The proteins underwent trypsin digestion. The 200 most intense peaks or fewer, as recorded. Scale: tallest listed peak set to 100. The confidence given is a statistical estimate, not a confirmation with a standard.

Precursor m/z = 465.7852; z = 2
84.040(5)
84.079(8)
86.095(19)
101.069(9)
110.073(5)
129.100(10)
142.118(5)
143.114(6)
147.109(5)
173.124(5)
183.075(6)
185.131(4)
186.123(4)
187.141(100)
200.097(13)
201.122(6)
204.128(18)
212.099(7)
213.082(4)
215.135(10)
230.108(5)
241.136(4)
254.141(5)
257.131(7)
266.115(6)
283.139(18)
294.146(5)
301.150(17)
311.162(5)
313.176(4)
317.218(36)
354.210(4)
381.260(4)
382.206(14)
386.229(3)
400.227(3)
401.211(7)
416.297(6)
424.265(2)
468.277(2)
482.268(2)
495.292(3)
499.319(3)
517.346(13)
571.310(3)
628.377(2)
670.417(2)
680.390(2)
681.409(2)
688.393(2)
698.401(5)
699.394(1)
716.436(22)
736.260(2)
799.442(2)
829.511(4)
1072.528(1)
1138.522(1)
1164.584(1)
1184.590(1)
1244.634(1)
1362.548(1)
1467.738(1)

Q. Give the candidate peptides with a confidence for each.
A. TLAQTVLGK - 99%

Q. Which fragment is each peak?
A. imm(K-NH3) 84.079 | imm(L/I) 86.095 | imm(Q) 101.069 | y1-H2O 129.100 | y1 147.109 | internal-TV-CO 173.124 | internal-LA 185.131 | y2-H2O 186.123 | a2 187.141 | internal-TV 201.122 | y2 204.128 | b2 215.135 | internal-AQT-H2O 283.139 | internal-AQT 301.150 | y3 317.218 | y4 416.297 | y5-H2O 499.319 | y5 517.346 | y6-NH3 628.377 | y7-H2O 698.401 | y7-NH3 699.394 | y7 716.436 | y8 829.511

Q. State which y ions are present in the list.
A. y1, y2, y3, y4, y5, y7 and y8.

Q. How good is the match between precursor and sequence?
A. The calculated m/z equals 465.7846; accordingly, the error equals +1.4 ppm.